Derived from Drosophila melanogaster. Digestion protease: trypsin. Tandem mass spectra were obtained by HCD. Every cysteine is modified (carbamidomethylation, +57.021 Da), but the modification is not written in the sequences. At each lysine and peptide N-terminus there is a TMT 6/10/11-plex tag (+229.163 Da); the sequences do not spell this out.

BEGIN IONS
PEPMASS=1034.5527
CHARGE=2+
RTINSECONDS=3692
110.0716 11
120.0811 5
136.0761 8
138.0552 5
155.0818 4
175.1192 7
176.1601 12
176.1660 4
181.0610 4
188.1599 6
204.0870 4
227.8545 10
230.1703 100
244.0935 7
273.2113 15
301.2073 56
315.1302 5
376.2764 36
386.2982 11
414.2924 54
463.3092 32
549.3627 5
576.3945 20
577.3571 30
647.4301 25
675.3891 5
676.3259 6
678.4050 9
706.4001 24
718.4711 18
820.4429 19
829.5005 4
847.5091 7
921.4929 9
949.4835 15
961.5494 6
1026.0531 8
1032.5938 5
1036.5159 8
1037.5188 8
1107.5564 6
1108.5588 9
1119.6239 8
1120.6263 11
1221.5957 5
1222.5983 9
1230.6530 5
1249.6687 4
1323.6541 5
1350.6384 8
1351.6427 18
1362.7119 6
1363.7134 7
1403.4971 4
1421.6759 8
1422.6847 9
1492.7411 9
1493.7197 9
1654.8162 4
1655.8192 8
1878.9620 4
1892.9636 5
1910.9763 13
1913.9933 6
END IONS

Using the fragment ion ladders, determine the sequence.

Given a precursor m/z of 1034.5527 and a charge of 2+, the neutral mass equals 2067.091 Da.

y fragments, read from the C-terminus, starting with one water and one proton (19.018):
y1 376.2764: +357.2586 = K(+229.16)
y2 463.3092: +87.0328 = S
y3 576.3945: +113.0853 = L/I
y4 647.4301: +71.0356 = A
y5 718.4711: +71.0410 = A
y6 847.5091: +129.0380 = E
y7 961.5494: +114.0403 = N
y8 1032.5938: +71.0444 = A
y9 1119.6239: +87.0301 = S
y11 1362.7119: +243.0880 = a gap that may be D + Q, or E + N, or G + W (this step gives no order)
y13 1654.8162: +292.1043 = a gap that may be E + Y (this step gives no order)
How far from the last y ion to MH+? 413.28 = a gap that may be A + L/I, after taking off the terminal +229.16 (this step gives no order)

The b ladder begins at 1.007 (a proton) and is read from the N-terminus:
b1 301.2073: +300.2000 = A with the terminal +229.16
b2 414.2924: +113.0851 = L/I
b3 577.3571: +163.0647 = Y
b4 706.4001: +129.0430 = E
b5 820.4429: +114.0428 = N
b6 949.4835: +129.0406 = E
b7 1036.5159: +87.0324 = S
b8 1107.5564: +71.0405 = A
b9 1221.5957: +114.0393 = N
b10 1350.6384: +129.0427 = E
b11 1421.6759: +71.0375 = A

With a calculated mass of 2067.089 Da, ALYENESANEAALSK is the matched peptide. These steps cannot tell L from I.

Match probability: 99%
What each peak is: imm Y 136.08, intact tag 230.17, internal EN 244.09, a1 273.21, b1 301.21, internal ANE 315.13, y1 376.28, a2 386.30, b2 414.29, y2 463.31, a3 549.36, y3 576.39, b3 577.36, y4 647.43, a4 678.41, b4 706.40, y5 718.47, b5 820.44, y6-H2O 829.50, y6 847.51, a6 921.49, b6 949.48, y7 961.55, y8 1032.59, b7 1036.52, b7 M+1 1037.52, b8 1107.56, b8 M+1 1108.56, y9 1119.62, b9 1221.60, y10-H2O 1230.65, b10 1350.64, y11 1362.71, y11 M+1 1363.71, b11 1421.68, b11 M+1 1422.68, y13 1654.82